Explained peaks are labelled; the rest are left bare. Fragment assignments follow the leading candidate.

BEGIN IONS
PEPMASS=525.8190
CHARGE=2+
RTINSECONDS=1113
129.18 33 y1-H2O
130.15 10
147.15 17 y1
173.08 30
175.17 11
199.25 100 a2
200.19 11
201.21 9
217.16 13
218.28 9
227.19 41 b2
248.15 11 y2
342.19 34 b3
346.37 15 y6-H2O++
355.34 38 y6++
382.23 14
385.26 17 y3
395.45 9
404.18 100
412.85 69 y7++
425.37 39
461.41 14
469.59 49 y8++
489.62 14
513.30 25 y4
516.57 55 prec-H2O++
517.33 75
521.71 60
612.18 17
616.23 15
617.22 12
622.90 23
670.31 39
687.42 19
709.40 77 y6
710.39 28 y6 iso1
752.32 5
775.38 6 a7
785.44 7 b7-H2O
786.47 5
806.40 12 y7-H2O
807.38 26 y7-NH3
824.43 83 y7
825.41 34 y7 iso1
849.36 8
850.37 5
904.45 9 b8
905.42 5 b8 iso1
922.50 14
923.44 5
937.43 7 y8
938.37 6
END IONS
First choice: LIDPVKHTK, 0.99
Modifications: none; Elemental formula: C48H83N13O13; Backbone bonds with an ion: 7 of 8; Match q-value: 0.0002; Taxon: Mus musculus; Precursor neutral mass: 1049.623 Da

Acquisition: The origin of the sample is Mus musculus. Brain subcellular fractionation gave CHAPS-solubilised synaptic membranes; co-IP used anti-CTNND2 or IgG cross-linked to protein G magnetic beads; on-bead trypsin/LysC digestion; C18 StageTip desalting; LC-MS/MS on an Orbitrap Fusion. The sample: strain: Swiss; material: brain synaptic membrane fraction; time: postnatal day 15. The proteins were cleaved with trypsin. MS instrument: Orbitrap Fusion | fragmentation: HCD. Fragment m/z values are accurate only to about 0.5.